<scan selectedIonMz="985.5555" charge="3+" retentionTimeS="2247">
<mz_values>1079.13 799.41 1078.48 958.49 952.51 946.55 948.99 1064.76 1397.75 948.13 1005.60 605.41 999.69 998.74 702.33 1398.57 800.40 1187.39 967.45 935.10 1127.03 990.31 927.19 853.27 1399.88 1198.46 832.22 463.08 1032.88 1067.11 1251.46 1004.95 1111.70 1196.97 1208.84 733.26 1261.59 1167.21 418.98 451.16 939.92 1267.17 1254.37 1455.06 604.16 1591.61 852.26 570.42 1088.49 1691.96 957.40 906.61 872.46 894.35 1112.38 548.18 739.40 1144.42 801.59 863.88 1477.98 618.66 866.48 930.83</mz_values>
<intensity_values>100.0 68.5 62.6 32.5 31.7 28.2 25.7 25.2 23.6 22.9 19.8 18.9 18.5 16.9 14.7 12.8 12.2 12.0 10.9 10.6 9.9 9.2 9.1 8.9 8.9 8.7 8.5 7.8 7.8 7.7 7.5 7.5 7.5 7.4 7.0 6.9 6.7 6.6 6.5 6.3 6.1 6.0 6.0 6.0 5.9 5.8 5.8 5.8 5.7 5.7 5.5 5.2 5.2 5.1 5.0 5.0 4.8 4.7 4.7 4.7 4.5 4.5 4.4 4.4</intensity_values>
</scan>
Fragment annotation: [(451.16, "y1+ +K[iTRAQ8plex]"), (548.18, "y2+ +P"), (702.33, "y4+ +PG"), (799.41, "y5+ +P"), (946.55, "y6+ +F"), (1111.70, "y18++"), (733.26, "b3+ +[iTRAQ8plex]-WNQ"), (958.49, "b5+ +PQ"), (948.99, "b14++"), (1004.95, "b15++ +L"), (1078.48, "b16++ +F"), (1127.03, "b17++ +P"), (990.31, "y16-H2O++"), (605.41, "y3+ or b2+"), (800.40, "y5+ isotope")]
Best candidate: [iTRAQ8plex]-WNQPQPPVPEPIAHLFPPGPK[iTRAQ8plex]
Confidence: 0.99
Chemical formula: C127[13C]14H212N34[15N]2O33
Monoisotopic mass: 2953.6428 Da
Precursor mass error: +0.6 ppm
Matched intensity: 37%
Cleavages seen: 8 of 20
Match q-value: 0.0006
Taxon: Saccharomyces cerevisiae
Neutral mass: 2953.645 Da

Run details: In terms of species, the sample is from Saccharomyces cerevisiae. Digestion enzyme: trypsin. The data were collected using CID fragmentation. MS2 resolution: low (0.5 m/z tolerance).